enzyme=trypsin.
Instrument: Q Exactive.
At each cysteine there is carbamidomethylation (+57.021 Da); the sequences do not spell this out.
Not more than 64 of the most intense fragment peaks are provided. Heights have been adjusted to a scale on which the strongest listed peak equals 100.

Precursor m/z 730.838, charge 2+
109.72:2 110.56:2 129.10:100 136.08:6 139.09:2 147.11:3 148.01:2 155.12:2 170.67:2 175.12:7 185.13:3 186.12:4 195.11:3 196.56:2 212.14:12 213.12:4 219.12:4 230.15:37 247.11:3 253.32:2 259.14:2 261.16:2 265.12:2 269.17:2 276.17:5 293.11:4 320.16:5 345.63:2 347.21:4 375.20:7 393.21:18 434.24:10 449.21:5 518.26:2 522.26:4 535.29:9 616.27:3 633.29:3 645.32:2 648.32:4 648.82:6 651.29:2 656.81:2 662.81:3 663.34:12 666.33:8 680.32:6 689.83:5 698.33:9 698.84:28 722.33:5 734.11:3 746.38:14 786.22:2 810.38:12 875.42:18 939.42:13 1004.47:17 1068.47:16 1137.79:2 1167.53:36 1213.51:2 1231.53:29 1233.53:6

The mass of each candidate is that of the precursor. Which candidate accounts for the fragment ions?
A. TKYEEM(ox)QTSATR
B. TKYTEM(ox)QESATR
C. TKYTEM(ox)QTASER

TKYEEM(ox)QTSATR, choice A.

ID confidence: very strong
Annotated peaks:
136.08	immonium Y
175.12	y1
212.14	b2-H2O
213.12	b2-NH3
230.15	b2
259.14	y2-NH3
265.12	YE-CO internal
276.17	y2
293.11	YE internal
347.21	y3
375.20	b3-H2O
393.21	b3
434.24	y4
518.26	y5-NH3
522.26	b4
535.29	y5
616.27	y10^2
633.29	b5-H2O
648.32	y11-CH4SO^2
648.82	y11-CH4SO^2 iso1
663.34	y6
680.32	y11^2
698.84	precursor-CH4SO^2
722.33	precursor-NH3^2
746.38	y7-CH4SO
810.38	y7
875.42	y8-CH4SO
939.42	y8
1004.47	y9-CH4SO
1068.47	y9
1167.53	y10-CH4SO
1213.51	y10-H2O
1231.53	y10